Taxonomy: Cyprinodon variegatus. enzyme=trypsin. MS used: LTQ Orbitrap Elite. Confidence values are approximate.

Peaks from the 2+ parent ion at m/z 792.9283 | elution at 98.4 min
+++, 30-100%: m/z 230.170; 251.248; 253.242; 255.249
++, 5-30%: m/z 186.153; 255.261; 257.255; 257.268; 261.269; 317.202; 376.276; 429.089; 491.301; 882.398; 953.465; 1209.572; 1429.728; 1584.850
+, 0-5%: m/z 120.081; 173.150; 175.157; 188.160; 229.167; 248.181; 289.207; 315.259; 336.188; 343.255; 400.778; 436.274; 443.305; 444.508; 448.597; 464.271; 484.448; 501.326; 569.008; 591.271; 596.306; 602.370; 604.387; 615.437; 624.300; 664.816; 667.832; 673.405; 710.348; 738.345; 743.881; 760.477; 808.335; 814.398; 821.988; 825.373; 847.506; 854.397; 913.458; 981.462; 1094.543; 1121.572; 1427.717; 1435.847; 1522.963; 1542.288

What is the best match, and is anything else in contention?
  [TMT6plex]-SFC[Carbamidomethyl]NSGVLDK[TMT6plex] [0.99]

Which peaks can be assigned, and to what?
y1 at 376.276 | y2 at 491.301 | y3 at 604.387 | y5 at 760.477 | y6 at 847.506 | y8 at 1121.572 | b1 at 317.202 | b2 at 464.271 | b3 at 624.300 | b4 at 738.345 | b5 at 825.373 | b6 at 882.398 | b7 at 981.462 | b8 at 1094.543 | b9 at 1209.572 | b5-NH3 at 808.335 | a1 at 289.207 | a2 at 436.274 | a3 at 596.306 | a4 at 710.348 | a6 at 854.397 | a7 at 953.465 | precursor at 1584.850 | F immonium at 120.081 | cleaved tag at 230.170

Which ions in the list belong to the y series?
y1, y2, y3, y5, y6 and y8.

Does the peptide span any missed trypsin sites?
No, none.

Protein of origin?
UTP--glucose-1-phosphate uridylyltransferase (A0A3Q2D5E9), residues 225 to 234; number of other genes with the same peptide: 1.